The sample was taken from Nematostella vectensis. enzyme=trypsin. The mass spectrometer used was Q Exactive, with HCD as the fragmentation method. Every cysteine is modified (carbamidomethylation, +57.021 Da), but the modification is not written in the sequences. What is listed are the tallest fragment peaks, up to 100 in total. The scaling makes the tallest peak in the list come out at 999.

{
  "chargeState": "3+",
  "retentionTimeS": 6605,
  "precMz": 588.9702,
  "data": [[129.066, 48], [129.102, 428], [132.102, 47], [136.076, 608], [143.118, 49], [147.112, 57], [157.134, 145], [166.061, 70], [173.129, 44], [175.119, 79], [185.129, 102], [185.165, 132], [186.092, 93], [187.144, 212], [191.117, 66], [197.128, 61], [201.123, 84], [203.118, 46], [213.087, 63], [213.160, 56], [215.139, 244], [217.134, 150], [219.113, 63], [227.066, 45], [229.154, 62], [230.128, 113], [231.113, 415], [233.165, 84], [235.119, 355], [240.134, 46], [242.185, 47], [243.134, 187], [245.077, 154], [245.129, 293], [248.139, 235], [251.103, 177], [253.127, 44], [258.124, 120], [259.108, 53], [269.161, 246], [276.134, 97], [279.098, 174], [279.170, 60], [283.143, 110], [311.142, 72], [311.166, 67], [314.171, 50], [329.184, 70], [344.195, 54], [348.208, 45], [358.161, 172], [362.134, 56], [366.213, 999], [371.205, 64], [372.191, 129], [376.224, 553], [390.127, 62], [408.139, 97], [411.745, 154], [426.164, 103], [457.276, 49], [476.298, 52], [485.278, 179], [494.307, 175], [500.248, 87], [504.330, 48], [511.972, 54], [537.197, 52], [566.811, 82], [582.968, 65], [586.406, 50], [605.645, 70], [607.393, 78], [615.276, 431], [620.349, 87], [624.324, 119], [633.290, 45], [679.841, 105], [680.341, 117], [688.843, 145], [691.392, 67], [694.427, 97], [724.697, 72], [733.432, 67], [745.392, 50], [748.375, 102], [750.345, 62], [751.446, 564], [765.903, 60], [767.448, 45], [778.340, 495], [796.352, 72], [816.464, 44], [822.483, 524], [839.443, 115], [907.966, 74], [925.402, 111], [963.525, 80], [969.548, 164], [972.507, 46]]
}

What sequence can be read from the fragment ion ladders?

Since the precursor at m/z 588.9702 has charge 3+, its neutral mass is 1763.889 Da.

The y ions, taken from the C-terminus, build up from water plus a proton (19.018):
y1 132.102: +113.084 = L/I
y2 269.161: +137.059 = H
y3 366.213: +97.052 = P
y4 494.307: +128.094 = K
y5 607.393: +113.086 = L/I
y6 694.427: +87.034 = S
y7 751.446: +57.019 = G
y8 822.483: +71.037 = A
y9 969.548: +147.065 = F
Subtract the last y ion from the whole peptide (MH+): 795.35 = a gap of unknown composition

Beginning at a proton (1.007), read the b ions from the N-terminus:
b2 276.134: +275.127 = maybe F + Q, or K + M(+15.99); order not shown
b(n) 633.290: +357.156 = a gap of unknown composition
b(n) 796.352: +163.062 = Y

These steps get as far as [gap 275.127][gap 357.156]YFAGSLKPHL, leaving the gaps open. Leu and Ile weigh the same, so both are written L.

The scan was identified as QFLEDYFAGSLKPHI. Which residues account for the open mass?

QF weighs 275.127, for the gap of 275.127.
LED weighs 357.154, for the gap of 357.156.
The peptide's calculated mass is 1763.888 Da.

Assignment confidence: high
Peak identities:
| m/z | ion |
|---|---|
| 129.066 | int AG |
| 132.102 | y1 |
| 136.076 | immonium Y |
| 173.129 | int SL-28 |
| 191.117 | int FA-28 |
| 201.123 | int SL |
| 215.139 | int LE-28 |
| 219.113 | int FA |
| 227.066 | int ED-18 |
| 235.119 | int PH |
| 242.185 | int LK |
| 243.134 | int LE |
| 245.077 | int ED |
| 248.139 | a2 |
| 251.103 | int DY-28 |
| 258.124 | b2-18 |
| 259.108 | b2-17 |
| 269.161 | y2 |
| 276.134 | b2 |
| 279.098 | int DY |
| 283.143 | int YF-28 |
| 311.142 | int YF |
| 329.184 | int AGSL |
| 358.161 | int LED |
| 366.213 | y3 |
| 371.205 | b3-18 |
| 372.191 | b3-17 |
| 376.224 | y7(2+) |
| 390.127 | int EDY-18 |
| 408.139 | int EDY |
| 411.745 | y8(2+) |
| 426.164 | int DYF |
| 476.298 | y4-18 |
| 485.278 | y9(2+) |
| 494.307 | y4 |
| 500.248 | b4-18 |
| 566.811 | y10(2+) |
| 582.968 | parent-18(3+) |
| 607.393 | y5 |
| 615.276 | b5-18 |
| 624.324 | y11(2+) |
| 633.290 | b5 |
| 679.841 | y12-18(2+) |
| 680.341 | y12-18(2+) M+1 |
| 688.843 | y12(2+) |
| 694.427 | y6 |
| 733.432 | y7-18 |
| 745.392 | y13(2+) |
| 751.446 | y7 |
| 778.340 | b6-18 |
| 796.352 | b6 |
| 822.483 | y8 |
| 925.402 | b7-18 |
| 969.548 | y9 |